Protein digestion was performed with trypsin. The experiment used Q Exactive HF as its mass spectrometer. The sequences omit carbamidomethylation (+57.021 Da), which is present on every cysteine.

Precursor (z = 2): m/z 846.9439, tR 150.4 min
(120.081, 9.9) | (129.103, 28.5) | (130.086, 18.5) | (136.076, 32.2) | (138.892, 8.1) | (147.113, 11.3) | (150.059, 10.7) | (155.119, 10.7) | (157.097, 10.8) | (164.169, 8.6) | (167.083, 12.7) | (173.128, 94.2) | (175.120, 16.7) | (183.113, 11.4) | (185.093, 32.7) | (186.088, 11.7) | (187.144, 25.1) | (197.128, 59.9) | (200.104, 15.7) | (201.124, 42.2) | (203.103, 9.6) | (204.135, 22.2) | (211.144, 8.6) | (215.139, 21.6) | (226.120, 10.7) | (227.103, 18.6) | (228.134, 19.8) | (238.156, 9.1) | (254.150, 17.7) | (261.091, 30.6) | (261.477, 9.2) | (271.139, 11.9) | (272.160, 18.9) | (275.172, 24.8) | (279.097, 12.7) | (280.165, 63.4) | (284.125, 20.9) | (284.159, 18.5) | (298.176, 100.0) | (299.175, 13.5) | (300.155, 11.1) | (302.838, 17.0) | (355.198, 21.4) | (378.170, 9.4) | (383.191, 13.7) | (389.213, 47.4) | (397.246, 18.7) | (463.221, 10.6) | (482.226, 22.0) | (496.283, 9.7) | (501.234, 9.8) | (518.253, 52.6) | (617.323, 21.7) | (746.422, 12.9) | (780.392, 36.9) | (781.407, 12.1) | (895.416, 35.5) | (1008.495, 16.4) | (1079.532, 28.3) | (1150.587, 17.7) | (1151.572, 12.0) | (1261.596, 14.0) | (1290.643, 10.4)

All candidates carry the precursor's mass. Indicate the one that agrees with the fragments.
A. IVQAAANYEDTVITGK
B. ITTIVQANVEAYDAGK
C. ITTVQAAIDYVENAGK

Option C: ITTVQAAIDYVENAGK.

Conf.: almost certain, 99%
Fragment ions:
- y(1)-H2O, 129.103
- y(1)-NH3, 130.086
- Imm-Y, 136.076
- y(1), 147.113
- int TV-CO, 173.128
- int TV-H2O, 183.113
- int TT-H2O, 185.093
- int NA, 186.088
- a(2), 187.144
- b(2)-H2O, 197.128
- int QA, 200.104
- int TV, 201.124
- int TT, 203.103
- y(2), 204.135
- b(2), 215.139
- int VQ, 228.134
- int QAA, 271.139
- y(3), 275.172
- int DY, 279.097
- b(3)-H2O, 298.176
- int AID, 300.155
- y(4), 389.213
- b(4)-H2O, 397.246
- int AIDY, 463.221
- y(5)-NH3, 501.234
- y(5), 518.253
- y(6), 617.323
- y(7), 780.392
- y(15)-H2O²⁺, 781.407
- y(8), 895.416
- y(9), 1008.495
- y(10), 1079.532
- y(11), 1150.587
- y(12)-NH3, 1261.596